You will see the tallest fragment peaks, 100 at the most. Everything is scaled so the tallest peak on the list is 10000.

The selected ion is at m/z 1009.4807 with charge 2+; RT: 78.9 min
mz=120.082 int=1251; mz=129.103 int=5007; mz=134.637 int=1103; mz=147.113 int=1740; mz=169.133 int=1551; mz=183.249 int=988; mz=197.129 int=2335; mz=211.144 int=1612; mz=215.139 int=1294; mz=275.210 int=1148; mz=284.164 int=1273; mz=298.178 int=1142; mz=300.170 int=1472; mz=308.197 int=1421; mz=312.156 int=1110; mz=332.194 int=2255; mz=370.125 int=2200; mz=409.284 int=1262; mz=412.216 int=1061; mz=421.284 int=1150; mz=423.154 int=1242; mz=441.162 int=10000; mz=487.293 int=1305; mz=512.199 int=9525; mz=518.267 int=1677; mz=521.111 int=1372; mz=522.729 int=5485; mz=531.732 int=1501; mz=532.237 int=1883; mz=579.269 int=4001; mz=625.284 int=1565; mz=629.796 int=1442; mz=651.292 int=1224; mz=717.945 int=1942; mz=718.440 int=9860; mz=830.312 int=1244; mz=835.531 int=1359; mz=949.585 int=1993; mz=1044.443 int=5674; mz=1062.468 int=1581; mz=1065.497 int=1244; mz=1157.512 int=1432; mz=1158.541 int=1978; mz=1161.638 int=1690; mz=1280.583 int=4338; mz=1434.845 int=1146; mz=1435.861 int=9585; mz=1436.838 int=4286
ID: [Gln->pyro-Glu]-QEEAALLSQEFAEAWGQK
Confidence: 0.99
Mods: cyclisation to pyroglutamate on the N-terminus | Formula: C90H132N22O31 | Calculated monoisotopic mass: 2016.9429 Da | Precursor error: +2.0 ppm | Backbone bonds with an ion: 8 of 17 | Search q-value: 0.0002 | From protein: Angiotensin-converting enzyme (ACE, P12821) | Protein's organism: Homo sapiens | Observed mass: 2016.947 Da | Order not shown by the fragments: Q1-E3, S8-Q9, E10-W15, G16-Q17
Interpreted peaks:
b4 441.162
b5 512.199
y1-H2O 129.103
y11 1280.583
y3 332.194
b3 370.125
y1 147.113
b6 625.284
imm F 120.082
y9 1065.497
b4-H2O 423.154

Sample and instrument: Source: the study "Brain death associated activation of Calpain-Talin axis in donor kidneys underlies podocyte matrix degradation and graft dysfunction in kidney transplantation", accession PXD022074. The sample was taken from Homo sapiens. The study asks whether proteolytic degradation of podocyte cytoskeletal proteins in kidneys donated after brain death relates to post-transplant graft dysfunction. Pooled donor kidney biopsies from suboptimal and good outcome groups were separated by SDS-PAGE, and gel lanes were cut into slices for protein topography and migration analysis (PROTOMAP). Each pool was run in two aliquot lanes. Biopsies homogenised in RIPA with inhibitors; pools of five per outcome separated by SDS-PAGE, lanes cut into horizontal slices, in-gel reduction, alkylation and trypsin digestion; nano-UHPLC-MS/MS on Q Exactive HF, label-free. Conditions of this sample: run type: fraction series; material: kidney cortex biopsy, pooled; fraction: gel slice 05. Digestion of the proteins employed trypsin. Instrument: Q Exactive HF.